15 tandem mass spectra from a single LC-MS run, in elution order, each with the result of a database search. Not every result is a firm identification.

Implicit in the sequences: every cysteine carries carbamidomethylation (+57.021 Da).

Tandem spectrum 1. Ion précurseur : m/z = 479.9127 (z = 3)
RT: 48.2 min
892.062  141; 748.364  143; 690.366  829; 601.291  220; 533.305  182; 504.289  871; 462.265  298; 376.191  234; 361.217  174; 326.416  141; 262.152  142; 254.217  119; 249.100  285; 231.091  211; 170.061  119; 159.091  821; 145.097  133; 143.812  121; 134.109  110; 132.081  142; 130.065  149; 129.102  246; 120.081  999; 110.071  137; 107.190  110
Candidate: KQQDTFWSNRK
Confidence in the match: 90%
Error: +0.1 ppm
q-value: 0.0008
Fragment matches: 120.081 (b2-H2O 2+), 129.102 (y1-H2O), 159.091 (Imm-W), 504.289 (y4), 601.291 (b5), 690.366 (y5), 748.364 (b6)

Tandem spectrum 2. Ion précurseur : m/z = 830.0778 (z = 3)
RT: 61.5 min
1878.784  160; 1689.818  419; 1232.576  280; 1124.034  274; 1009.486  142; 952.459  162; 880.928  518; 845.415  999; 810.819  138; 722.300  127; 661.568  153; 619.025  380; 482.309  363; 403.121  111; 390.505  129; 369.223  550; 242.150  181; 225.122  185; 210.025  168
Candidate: LQTGADAAAPTEDAGGAKEHDIPPR
Confidence in the match: 90%
Error: +5.1 ppm
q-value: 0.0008
Fragment matches: 225.122 (b2-NH3), 242.150 (b2), 369.223 (y3), 482.309 (y4), 845.415 (y16 2+), 880.928 (y17 2+), 1009.486 (y20 2+), 1124.034 (y23 2+), 1689.818 (y16)

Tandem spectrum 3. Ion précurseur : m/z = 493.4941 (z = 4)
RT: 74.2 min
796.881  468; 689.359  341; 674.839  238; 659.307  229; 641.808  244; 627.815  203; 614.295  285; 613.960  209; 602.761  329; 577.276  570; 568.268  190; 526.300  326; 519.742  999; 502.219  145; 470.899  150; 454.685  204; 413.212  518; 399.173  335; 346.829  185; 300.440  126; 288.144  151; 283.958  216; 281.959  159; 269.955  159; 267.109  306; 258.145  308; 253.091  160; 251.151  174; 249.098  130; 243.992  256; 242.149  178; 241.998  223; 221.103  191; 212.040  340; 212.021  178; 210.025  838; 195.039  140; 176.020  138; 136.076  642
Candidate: LQHDEMRQPFYIHEK
Confidence in the match: 99%
Error: +0.2 ppm
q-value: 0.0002
Fragment matches: 136.076 (Imm-Y), 242.149 (b2), 249.098 (internal HE-H2O), 251.151 (internal IH), 253.091 (internal HD), 258.145 (y2-H2O), 267.109 (internal HE), 346.829 (b8 3+), 413.212 (y3), 519.742 (b8 2+), 526.300 (y4), 568.268 (b9 2+), 577.276 (y13 3+), 641.808 (b10 2+), 674.839 (y10 2+), 689.359 (y5), 796.881 (y12 2+)

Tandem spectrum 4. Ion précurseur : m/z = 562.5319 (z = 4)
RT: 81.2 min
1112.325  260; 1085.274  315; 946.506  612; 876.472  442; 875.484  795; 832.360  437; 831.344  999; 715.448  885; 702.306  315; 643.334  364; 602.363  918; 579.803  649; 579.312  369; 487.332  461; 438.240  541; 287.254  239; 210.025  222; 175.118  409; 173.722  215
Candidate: SGNKEGEELQQTACLDALKR
Confidence in the match: 90%
Error: +1.1 ppm
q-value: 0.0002
Fragment matches: 175.118 (y1), 438.240 (y7 2+), 487.332 (y4), 579.312 (y10-H2O 2+), 579.803 (y10-NH3 2+), 602.363 (y5), 643.334 (y11-H2O 2+), 702.306 (b7), 715.448 (y6), 831.344 (b8), 875.484 (y7), 946.506 (y8)

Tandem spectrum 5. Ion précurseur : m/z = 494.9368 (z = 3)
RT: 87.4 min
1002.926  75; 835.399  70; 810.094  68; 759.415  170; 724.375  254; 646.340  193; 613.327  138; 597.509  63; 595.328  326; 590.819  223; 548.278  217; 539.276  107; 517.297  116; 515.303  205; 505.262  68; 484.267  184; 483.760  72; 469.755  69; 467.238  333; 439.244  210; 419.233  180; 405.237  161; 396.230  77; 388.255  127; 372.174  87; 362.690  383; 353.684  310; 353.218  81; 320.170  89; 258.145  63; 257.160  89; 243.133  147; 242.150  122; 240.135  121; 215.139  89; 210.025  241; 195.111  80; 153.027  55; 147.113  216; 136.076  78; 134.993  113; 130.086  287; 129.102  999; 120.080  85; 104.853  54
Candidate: RYFKELEELQK
Confidence in the match: 99%
Error: +0.5 ppm
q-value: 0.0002
Fragment matches: 120.080 (Imm-F), 129.102 (y1-H2O), 130.086 (y1-NH3), 136.076 (Imm-Y), 147.113 (y1), 215.139 (internal EL-CO), 242.150 (internal LQ), 243.133 (internal EL), 257.160 (y2-H2O), 258.145 (y2-NH3), 320.170 (b2), 353.684 (b5-H2O 2+), 362.690 (b5 2+), 372.174 (internal ELE), 388.255 (y3), 419.233 (b6 2+), 439.244 (a3), 467.238 (b3), 483.760 (b7 2+), 517.297 (y4), 539.276 (b8-H2O 2+), 548.278 (b8 2+), 595.328 (b4), 646.340 (y5), 724.375 (b5), 759.415 (y6)

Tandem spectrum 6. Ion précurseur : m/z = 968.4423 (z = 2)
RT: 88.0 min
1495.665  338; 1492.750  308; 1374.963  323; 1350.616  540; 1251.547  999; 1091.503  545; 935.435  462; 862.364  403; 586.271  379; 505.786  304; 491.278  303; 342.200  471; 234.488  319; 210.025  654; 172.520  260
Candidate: LVEEDVCGVEDAEMKGR
Confidence in the match: 90%
Error: -0.7 ppm
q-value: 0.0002
Fragment matches: 342.200 (b3), 491.278 (y4), 586.271 (b5), 862.364 (y15 2+), 935.435 (y8), 1091.503 (y10), 1251.547 (y11), 1350.616 (y12)

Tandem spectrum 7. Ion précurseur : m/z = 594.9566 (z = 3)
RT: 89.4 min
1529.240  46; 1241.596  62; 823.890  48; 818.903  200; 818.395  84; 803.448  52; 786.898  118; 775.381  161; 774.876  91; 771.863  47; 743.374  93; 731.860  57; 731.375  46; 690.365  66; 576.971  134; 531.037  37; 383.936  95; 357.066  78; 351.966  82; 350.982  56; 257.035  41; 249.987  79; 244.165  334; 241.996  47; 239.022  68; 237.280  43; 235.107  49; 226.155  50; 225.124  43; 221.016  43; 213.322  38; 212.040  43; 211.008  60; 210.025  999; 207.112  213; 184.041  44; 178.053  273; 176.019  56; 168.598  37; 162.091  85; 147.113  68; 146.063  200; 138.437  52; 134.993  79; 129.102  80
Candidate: FSSGGEAMREVQM[Oxidation]IPK
Confidence in the match: 40%
Not ruled out: FSSGGEAM[Oxidation]REVQMIPK (25%); FSSGGEAM[Oxidation]REVQMLPK (25%)
Fragment matches (first sequence): 129.102 (y1-H2O), 147.113 (y1), 207.112 (a2), 226.155 (y2-H2O), 235.107 (b2), 244.165 (y2), 774.876 (y14 2+), 775.381 (y14 2+ iso1), 818.395 (y15 2+)

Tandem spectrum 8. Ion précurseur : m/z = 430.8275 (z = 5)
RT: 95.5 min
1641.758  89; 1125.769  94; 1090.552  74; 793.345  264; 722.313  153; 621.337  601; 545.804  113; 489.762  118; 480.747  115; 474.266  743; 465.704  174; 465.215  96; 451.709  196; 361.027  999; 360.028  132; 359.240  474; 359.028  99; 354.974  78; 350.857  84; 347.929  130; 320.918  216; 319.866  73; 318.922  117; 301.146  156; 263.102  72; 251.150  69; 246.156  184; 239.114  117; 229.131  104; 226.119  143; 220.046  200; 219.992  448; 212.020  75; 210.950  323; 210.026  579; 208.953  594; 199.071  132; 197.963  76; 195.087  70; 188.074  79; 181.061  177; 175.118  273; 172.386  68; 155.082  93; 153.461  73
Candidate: QDTTHGVAHLLNNKFDIAR
Confidence in the match: 90%
Error: -0.8 ppm
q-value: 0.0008
Fragment matches: 175.118 (y1), 229.131 (y2-NH3), 246.156 (y2), 359.240 (y3), 465.215 (b9-H2O 2+), 465.704 (b9-NH3 2+), 474.266 (y4), 480.747 (y8-NH3 2+), 545.804 (y9 2+), 621.337 (y5), 722.313 (b7-NH3), 793.345 (b8-NH3)

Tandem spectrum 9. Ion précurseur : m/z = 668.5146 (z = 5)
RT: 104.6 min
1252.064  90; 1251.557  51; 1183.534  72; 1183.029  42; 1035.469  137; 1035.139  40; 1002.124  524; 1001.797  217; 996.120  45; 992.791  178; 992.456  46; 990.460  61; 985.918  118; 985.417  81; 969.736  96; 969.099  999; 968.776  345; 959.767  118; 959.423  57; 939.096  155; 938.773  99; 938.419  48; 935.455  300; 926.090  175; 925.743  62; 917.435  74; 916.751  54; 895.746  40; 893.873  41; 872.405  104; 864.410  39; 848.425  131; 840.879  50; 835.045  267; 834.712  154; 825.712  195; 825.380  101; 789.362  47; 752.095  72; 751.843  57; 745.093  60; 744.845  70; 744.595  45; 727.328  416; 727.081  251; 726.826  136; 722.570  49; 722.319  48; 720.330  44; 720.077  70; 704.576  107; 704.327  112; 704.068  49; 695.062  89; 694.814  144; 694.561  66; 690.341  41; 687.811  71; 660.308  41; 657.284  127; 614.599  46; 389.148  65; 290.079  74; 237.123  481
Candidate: YAGREISASPSTGYKSAHDAEEGHICEVVFA
Confidence in the match: 90%
Error: +1.7 ppm
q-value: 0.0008
Fragment matches: 237.123 (y2), 389.148 (internal CEV), 660.308 (b19 3+), 834.712 (b24 3+), 835.045 (b24 3+ iso1), 848.425 (b8), 872.405 (b25 3+), 917.435 (b9-H2O), 925.743 (b26 3+), 935.455 (b9), 968.776 (b27 3+), 1001.797 (b28 3+), 1002.124 (b28 3+ iso1), 1035.469 (y29 3+), 1183.029 (b23 2+), 1183.534 (b23 2+ iso1), 1251.557 (b24 2+), 1252.064 (b24 2+ iso1)

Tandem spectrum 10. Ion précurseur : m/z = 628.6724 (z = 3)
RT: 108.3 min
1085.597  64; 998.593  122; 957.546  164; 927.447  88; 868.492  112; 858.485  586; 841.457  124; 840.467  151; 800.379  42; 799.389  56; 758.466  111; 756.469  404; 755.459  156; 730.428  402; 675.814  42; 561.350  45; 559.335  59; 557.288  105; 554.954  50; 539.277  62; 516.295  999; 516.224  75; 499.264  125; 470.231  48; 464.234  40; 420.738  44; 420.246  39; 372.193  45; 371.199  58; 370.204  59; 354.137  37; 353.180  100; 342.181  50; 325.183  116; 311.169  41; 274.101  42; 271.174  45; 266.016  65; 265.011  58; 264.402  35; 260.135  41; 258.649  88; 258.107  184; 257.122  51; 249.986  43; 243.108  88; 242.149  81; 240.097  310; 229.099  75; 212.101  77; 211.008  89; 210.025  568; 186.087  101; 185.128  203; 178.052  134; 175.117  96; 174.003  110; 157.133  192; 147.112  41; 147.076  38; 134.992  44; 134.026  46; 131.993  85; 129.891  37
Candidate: LAADSVGGQQVQTIPMIR
Confidence in the match: 99%
Error: +1.0 ppm
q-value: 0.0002
Fragment matches: 157.133 (a2), 175.117 (y1), 185.128 (b2), 186.087 (internal GQ), 229.099 (internal PM), 243.108 (internal GGQ), 257.122 (internal QQ), 258.107 (internal AAD), 258.649 (y4 2+), 271.174 (y2-NH3), 274.101 (internal ADS), 342.181 (internal IPM), 353.180 (b4-H2O), 371.199 (b4), 420.738 (y7-H2O 2+), 499.264 (y4-NH3), 516.295 (y4), 539.277 (b6-H2O), 557.288 (b6), 730.428 (y6), 799.389 (b9), 840.467 (y7-H2O), 841.457 (y7-NH3), 858.485 (y7), 927.447 (b10), 957.546 (y8), 1085.597 (y9)

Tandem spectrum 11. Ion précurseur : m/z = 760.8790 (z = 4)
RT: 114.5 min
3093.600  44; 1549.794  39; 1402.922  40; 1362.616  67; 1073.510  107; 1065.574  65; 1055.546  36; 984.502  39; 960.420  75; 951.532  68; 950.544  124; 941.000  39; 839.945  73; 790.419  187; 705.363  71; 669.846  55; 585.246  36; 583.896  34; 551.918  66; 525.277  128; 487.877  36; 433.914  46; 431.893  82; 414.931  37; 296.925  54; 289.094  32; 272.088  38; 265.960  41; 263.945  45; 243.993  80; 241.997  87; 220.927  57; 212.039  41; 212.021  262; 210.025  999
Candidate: AYQLMHSEISSDVGIACIDPSKLPGHSK
Confidence in the match: 90%
Error: +2.5 ppm
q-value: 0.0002
Fragment matches: 525.277 (y5), 669.846 (y12 2+), 705.363 (y13 2+), 790.419 (y15 2+), 839.945 (y16 2+), 950.544 (y9), 960.420 (b8), 984.502 (y19 2+), 1065.574 (y10), 1073.510 (b9), 1362.616 (b12)

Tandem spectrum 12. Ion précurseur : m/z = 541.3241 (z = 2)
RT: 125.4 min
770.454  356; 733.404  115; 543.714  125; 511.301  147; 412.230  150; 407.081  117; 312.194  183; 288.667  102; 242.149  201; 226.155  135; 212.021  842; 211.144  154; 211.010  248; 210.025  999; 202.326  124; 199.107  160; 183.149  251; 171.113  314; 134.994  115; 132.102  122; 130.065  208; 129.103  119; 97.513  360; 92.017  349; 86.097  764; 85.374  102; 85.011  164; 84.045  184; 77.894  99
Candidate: TPLPKWVQL
Confidence in the match: 90%
Error: +0.4 ppm
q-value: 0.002
Fragment matches: 84.045 (Imm-Q-NH3), 86.097 (Imm-L/I), 132.102 (y1), 171.113 (a2), 199.107 (b2), 242.149 (y2-H2O), 312.194 (b3), 511.301 (internal PKWV), 770.454 (y6)

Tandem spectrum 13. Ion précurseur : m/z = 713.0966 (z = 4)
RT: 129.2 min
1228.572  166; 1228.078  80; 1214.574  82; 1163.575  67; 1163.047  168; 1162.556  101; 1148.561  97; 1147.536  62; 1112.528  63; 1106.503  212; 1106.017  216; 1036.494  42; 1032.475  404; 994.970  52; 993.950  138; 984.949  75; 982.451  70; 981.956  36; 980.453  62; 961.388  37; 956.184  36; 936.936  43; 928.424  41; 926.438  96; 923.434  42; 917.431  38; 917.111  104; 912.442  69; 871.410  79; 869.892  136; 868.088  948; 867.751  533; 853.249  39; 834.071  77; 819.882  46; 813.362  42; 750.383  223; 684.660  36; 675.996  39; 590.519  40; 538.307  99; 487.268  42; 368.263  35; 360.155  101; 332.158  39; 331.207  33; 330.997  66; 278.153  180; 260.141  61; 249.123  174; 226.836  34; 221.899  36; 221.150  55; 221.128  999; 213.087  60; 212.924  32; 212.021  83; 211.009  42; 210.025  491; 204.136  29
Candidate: TFTGYPMREMRPGYGQNLPDFIMK
Confidence in the match: 90%
Error: +2.6 ppm
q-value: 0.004
Fragment matches: 221.128 (a2), 249.123 (b2), 260.141 (y2-H2O), 278.153 (y2), 332.158 (b3-H2O), 360.155 (internal PDF), 538.307 (y4), 750.383 (y6), 834.071 (y21 3+), 867.751 (y22 3+), 868.088 (y22 3+ iso1), 928.424 (b16-NH3 2+), 936.936 (b16 2+), 984.949 (b17-H2O 2+), 993.950 (b17 2+), 1147.536 (b20-H2O 2+)

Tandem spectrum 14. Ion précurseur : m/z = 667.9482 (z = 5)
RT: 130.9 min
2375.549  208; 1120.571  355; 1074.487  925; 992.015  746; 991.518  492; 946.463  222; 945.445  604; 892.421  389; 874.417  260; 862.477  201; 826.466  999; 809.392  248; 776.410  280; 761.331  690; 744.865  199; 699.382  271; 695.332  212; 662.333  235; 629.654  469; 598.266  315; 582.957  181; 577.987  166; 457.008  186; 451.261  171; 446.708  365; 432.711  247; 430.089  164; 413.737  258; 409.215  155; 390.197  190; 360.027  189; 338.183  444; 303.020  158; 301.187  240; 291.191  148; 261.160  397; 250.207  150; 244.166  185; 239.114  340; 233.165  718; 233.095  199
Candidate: THVLEDNTVTMIPKHELEKYMPDISIGPK
Confidence in the match: 90%
Error: +3.1 ppm
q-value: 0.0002
Fragment matches: 239.114 (b2), 244.166 (y2), 301.187 (y3), 338.183 (b3), 413.737 (y8 2+), 446.708 (b8-H2O 2+), 695.332 (b6), 776.410 (y20 3+), 826.466 (y8), 892.421 (b8-H2O), 991.518 (y17 2+), 992.015 (y17 2+ iso1), 1120.571 (y10)

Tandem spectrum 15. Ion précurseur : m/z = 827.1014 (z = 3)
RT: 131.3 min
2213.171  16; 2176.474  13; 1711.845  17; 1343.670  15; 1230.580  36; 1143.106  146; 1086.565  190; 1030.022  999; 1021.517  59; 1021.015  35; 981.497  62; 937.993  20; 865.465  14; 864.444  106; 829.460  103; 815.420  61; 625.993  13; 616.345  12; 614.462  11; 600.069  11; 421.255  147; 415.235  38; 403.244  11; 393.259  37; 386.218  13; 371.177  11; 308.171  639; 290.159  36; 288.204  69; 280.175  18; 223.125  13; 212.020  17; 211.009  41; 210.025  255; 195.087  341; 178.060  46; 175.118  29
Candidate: GHLLPSFPMNVASAIDGRAQELR
Confidence in the match: 90%
Error: +0.9 ppm
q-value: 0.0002
Fragment matches: 175.118 (y1), 195.087 (b2), 280.175 (a3), 288.204 (y2), 290.159 (b3-H2O), 308.171 (b3), 393.259 (a4), 403.244 (b4-H2O), 415.235 (y7 2+), 421.255 (b4), 616.345 (y5), 829.460 (y7), 864.444 (y16 2+), 981.497 (y18 2+), 1021.015 (y19-H2O 2+), 1021.517 (y19-NH3 2+), 1030.022 (y19 2+), 1086.565 (y20 2+), 1143.106 (y21 2+)

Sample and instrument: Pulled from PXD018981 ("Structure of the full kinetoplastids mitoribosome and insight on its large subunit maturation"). The study covers Leishmania tarentolae and Trypanosoma cruzi cruzi. Digestion: trypsin. Mass spectrometer used: Q Exactive.